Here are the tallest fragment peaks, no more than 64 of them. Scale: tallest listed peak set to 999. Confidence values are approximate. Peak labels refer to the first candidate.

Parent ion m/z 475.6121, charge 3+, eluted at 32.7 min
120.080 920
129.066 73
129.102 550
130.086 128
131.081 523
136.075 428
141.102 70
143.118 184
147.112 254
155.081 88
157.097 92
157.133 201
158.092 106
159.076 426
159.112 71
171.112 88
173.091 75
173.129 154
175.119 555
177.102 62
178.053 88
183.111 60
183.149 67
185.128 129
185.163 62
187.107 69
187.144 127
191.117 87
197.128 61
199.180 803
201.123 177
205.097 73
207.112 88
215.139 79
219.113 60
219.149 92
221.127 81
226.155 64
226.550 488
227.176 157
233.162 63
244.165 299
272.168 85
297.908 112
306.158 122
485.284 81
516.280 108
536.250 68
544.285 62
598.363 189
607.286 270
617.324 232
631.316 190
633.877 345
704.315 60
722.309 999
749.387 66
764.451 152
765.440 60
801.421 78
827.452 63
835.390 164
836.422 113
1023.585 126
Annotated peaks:
147.112 y1 +K
244.165 y2 +P
516.280 y5 +GTN
617.324 y6 +T
827.452 y8 +PI
633.877 y12 2+
159.076 b2 +SA
485.284 b5 +AVR
598.363 b6 +I
129.102 y1-H2O
130.086 y1-NH3
226.155 y2-H2O
221.127 y4-H2O 2+
131.081 a2
Matches:
1) SAAVRIPITGTNPK: secure, 99%
Modified residues: none | Precursor mass error: -0.2 ppm | Bonds covered: 7 of 13 | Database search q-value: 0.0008 | Precursor neutral mass: 1423.814 Da

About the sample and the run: Proteins recovered from the wall material of a royal tomb were analysed by metaproteomics, without prior assumptions, to identify proteins and their taxonomic origins and so reconstruct the materials used in consecration rituals. One wall sample was prepared with short or long SDS-PAGE migration, with or without cysteine-modifying reagents. Sample conditions: material: tomb wall material. Proteolysis was carried out with trypsin. Which instrument? Orbitrap Exploris 480.